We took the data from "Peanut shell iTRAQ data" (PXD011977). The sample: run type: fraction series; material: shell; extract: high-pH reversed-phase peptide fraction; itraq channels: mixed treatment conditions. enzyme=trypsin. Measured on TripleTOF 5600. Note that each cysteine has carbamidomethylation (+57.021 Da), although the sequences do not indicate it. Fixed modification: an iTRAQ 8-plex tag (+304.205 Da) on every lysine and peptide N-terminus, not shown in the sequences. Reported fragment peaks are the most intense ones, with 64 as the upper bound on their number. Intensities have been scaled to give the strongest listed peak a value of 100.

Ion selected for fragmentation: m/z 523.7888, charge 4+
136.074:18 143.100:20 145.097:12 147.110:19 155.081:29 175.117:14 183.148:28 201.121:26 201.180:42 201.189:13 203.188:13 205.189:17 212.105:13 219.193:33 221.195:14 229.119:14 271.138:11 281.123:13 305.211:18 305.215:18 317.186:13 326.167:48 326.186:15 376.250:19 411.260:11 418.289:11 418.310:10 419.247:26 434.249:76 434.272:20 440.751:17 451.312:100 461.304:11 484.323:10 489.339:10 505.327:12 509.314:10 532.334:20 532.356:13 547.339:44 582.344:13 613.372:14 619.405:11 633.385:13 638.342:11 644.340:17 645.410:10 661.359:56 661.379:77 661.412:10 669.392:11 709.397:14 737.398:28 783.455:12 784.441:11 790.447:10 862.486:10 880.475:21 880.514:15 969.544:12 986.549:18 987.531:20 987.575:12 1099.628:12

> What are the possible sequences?
ELNPIDIIPGGSMK
Certainty: 99%
Runners-up: -

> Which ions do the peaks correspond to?
451.31 = y1; 661.38 = b3; 434.25 = b1; 547.34 = b2; 880.48 = y6; 305.21 = tag ion; 986.55 = b6; 440.75 = y6 2+; 709.40 = y4-NH3; 633.39 = a3; 1099.63 = b7; 669.39 = y3; 862.49 = y6-H2O

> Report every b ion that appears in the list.
b1, b2, b3, b6 and b7.